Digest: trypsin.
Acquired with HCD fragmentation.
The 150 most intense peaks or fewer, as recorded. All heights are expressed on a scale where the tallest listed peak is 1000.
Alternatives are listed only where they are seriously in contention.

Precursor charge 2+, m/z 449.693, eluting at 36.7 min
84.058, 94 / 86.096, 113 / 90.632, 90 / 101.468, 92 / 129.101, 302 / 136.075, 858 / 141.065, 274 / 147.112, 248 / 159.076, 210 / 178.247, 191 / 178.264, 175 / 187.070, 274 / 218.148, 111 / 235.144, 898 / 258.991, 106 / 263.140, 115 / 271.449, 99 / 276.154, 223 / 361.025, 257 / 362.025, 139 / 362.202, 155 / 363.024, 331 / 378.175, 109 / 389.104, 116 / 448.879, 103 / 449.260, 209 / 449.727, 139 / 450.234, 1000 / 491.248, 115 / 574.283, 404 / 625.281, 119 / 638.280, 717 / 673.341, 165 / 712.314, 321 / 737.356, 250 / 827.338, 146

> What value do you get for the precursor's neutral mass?
897.371 Da, obtained as 2 × (m/z − 1.00728).

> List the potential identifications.
ADSGYEEK
Reliability: confident
Close rivals: n/a

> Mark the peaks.
147.112: y1 | 276.154: y2 | 625.281: y5 | 712.314: y6 | 827.338: y7 | 187.070: b2 | 129.101: y1-18 | 159.076: a2 | 136.075: Y immonium

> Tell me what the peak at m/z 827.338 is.
The peak at m/z 827.338 is y7: the last 7 residues (DSGYEEK), charge 1+.

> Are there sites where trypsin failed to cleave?
None were missed.